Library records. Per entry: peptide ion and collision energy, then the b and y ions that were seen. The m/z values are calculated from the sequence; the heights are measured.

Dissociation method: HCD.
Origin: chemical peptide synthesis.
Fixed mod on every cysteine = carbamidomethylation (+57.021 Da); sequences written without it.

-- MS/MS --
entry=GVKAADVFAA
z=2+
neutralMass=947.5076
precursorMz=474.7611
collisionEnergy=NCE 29
m/z,intensidade,atribuição
161.092,48,y2+
308.160,5,y3+
321.184,6,b7++
394.719,6,b8++
427.266,5,b5+
542.293,16,b6+
641.362,100,b7+
788.430,63,b8+
792.425,4,y8+
859.467,6,b9+

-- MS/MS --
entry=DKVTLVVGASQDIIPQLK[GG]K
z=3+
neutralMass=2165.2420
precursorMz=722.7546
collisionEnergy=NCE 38
m/z,intensidade,atribuição
147.113,5,y1+
244.129,7,b2+
343.198,10,b3+
364.227,16,y5++
378.237,1,b7++
389.251,36,y2+
406.747,2,b8++
442.266,4,b9++
444.245,4,b4+
485.782,1,b10++
502.335,27,y3+
557.329,13,b5+
630.393,7,y4+
656.398,22,b6+
727.446,100,y5+
755.466,13,b7+
812.488,7,b8+
840.530,14,y6+
883.525,6,b9+
953.614,2,y7+
970.557,3,b10+
1068.641,5,y8+
1213.642,11,b12+
1326.726,2,b13+

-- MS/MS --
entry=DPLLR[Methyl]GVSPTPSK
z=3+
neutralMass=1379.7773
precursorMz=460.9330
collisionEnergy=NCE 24
m/z,intensidade,atribuição
147.113,4,y1+
213.087,13,b2+
265.153,12,y5++
305.190,4,b5++
308.669,9,y6++
326.171,8,b3+
331.198,15,y3+
383.235,7,b7++
426.751,12,b8++
432.245,3,y4+
439.255,1,b4+
471.772,14,y9++
528.314,68,y10++
529.298,20,y5+
584.856,100,y11++
616.330,22,y6+
633.382,7,y12++
666.393,3,b6+
765.462,7,b7+
772.420,5,y8+
852.494,5,b8+

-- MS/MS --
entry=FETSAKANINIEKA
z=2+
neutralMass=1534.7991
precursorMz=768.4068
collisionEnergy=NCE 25
m/z,intensidade,atribuição
218.150,64,y2+
277.118,38,b2+
347.193,46,y3+
378.166,11,b3+
460.277,10,y4+
536.235,11,b5+
538.772,16,b10++
574.320,21,y5+
579.828,9,y11++
595.314,11,b11++
630.351,100,y12++
659.836,7,b12++
664.330,7,b6+
687.404,9,y6+
694.873,15,y13++
723.883,16,b13++
735.367,16,b7+
849.410,14,b8+
872.484,35,y8+
962.494,24,b9+
1000.579,28,y9+
1071.616,8,y10+
1076.537,29,b10+
1189.621,45,b11+
1259.695,15,y12+
1318.664,77,b12+

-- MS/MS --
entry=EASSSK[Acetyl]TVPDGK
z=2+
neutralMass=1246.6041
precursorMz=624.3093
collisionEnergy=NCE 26
m/z,intensidade,atribuição
147.113,1,y1+
201.087,7,b2+
204.134,12,y2+
288.119,3,b3+
319.161,4,y3+
393.721,1,y7++
416.214,100,y4+
437.237,5,y8++
480.753,4,y9++
515.282,15,y5+
524.269,8,y10++
559.788,1,y11++
616.330,20,y6+
733.336,1,b7+
786.436,11,y7+
832.405,3,b8+
873.468,12,y8+
960.500,8,y9+
1047.532,13,y10+

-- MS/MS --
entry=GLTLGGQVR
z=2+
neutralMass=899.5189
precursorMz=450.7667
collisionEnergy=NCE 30
m/z,intensidade,atribuição
171.113,14,b2+
175.119,4,y1+
272.160,15,b3+
274.187,1,y2+
315.190,3,y6++
442.266,2,b5+
459.267,11,y4+
516.289,100,y5+
629.373,32,y6+
730.421,25,y7+

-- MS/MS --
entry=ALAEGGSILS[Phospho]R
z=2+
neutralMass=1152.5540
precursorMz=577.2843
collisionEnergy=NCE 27
m/z,intensidade,atribuição
175.119,7,y1+
185.128,100,b2+
256.166,52,b3+
342.117,6,y2+
385.208,19,b4+
449.705,6,y8++
455.201,6,y3+
485.224,21,y9++
499.251,4,b6+
568.285,16,y4+
586.283,5,b7+
655.317,10,y5+
699.367,3,b8+
712.339,19,y6+
769.360,94,y7+
812.451,3,b9+
898.403,31,y8+
969.440,64,y9+